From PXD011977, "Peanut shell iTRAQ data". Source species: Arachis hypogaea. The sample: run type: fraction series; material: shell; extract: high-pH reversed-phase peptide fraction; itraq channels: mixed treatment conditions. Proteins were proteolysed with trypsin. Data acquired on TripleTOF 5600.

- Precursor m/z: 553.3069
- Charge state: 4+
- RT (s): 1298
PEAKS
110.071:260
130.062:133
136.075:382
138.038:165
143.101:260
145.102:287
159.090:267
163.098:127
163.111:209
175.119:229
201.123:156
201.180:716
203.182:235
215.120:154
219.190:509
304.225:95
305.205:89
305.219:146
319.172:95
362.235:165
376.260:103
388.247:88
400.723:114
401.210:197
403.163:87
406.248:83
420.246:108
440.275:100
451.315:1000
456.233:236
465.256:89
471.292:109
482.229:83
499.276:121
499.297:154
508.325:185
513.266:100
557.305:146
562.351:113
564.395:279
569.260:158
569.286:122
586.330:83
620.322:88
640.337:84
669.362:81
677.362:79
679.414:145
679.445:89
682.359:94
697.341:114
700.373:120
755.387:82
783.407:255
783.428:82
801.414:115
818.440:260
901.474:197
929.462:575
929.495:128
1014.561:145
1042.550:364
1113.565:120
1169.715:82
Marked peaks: 451.315 is y1 +K[+304.2054], 564.395 is y2 +I, 362.235 is b1 +[+304.2054]-G, 499.297 is b2 +H, 586.330 is b3 +S, 700.373 is b4 +N, 801.414 is b5 +T, 401.210 is b5^2, 929.462 is b6 +Q, 1042.550 is b7 +I, 557.305 is b8^2 +A, 682.359 is b4-18, 783.407 is b5-18, 456.233 is b6-18^2, 513.266 is b7-17^2, 471.292 is a2, 901.474 is a6, 1014.561 is a7, 110.071 is imm. H
Assignment: [+304.2054]-GHSNTQIAIGTFDIK[+304.2054], 99%
Mods: an iTRAQ 8-plex tag on the N-terminus and an iTRAQ 8-plex tag on K15; Precursor error: -15.0 ppm; Explained intensity: 39%; Protein's organism: Arachis hypogaea; Precursor neutral mass: 2209.198 Da; Residues whose order the peaks leave open: I9-D13